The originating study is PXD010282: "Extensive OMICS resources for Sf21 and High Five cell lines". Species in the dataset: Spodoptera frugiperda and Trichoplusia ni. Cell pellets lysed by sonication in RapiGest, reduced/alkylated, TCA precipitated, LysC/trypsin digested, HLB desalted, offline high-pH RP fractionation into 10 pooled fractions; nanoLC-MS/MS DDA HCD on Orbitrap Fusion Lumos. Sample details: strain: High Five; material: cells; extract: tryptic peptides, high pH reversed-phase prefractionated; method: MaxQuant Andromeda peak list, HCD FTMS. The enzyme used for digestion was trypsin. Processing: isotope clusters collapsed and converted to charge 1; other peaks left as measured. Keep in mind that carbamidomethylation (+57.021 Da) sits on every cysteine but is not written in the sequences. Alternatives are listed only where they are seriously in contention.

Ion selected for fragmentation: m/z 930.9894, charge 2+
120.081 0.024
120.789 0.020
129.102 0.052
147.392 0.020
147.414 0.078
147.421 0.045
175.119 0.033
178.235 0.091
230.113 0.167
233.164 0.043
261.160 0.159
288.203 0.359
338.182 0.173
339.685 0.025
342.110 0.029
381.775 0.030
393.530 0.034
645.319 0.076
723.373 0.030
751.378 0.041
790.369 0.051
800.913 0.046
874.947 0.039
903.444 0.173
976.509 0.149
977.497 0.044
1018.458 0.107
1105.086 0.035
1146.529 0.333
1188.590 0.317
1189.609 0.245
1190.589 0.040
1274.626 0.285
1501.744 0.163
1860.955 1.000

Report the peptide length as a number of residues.
Residue count: 16.

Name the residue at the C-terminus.
R, that is, arginine.

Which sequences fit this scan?
LFVGGLKQDIEEEDLR
Reliability: 99%
Runners-up: none

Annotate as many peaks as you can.
175.119 = y1; 288.203 = y2; 903.444 = y7; 1146.529 = y9; 1274.626 = y10; 1501.744 = y13; 751.378 = y13²⁺; 800.913 = y14²⁺; 261.160 = b2; 233.164 = a2; 120.081 = imm F

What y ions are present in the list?
y1, y2, y7, y9, y10, y13 and y14.

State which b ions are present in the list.
b2.

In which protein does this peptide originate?
LOW QUALITY PROTEIN: heterogeneous nuclear ribonucleoprotein A1, A2/B1 homolog (LOC113505806, A0A7E5WUC4, Trichoplusia ni), residues 110 to 125.